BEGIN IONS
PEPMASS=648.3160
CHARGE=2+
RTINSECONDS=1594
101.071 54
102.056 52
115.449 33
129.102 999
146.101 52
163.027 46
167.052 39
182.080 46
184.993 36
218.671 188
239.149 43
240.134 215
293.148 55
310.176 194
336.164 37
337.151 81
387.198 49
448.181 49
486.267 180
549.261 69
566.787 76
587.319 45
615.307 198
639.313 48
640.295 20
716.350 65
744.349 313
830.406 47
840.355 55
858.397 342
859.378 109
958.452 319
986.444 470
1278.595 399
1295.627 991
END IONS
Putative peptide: RTEVEENQKY
Match confidence: firm
Alternative assignments: none
Theoretical neutral mass: 1294.6153 Da
Precursor error: +1.6 ppm
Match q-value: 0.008
Protein: UDP-glucose:glycoprotein glucosyltransferase 1 (UGGT1, Q9NYU2)
Taxon: Homo sapiens
Fragment matches: 1295.627 = precursor+, 986.444 = b8+, 858.397 = b7+, 958.452 = a8+, 744.349 = b6+, 615.307 = b5+, 310.176 = y2+, 486.267 = b4+, 549.261 = b9-NH3++, 293.148 = y2-NH3+, 101.071 = imm Q, 102.056 = imm E, 387.198 = b3+, 639.313 = precursor-H2O++, 182.080 = y1+

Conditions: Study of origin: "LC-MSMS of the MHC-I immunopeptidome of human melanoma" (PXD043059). Species sampled: Homo sapiens. Sample conditions: extract: MHC class I immunoprecipitated peptides. Note that the peptides were measured with no protease digestion. Instrument = orbitrap.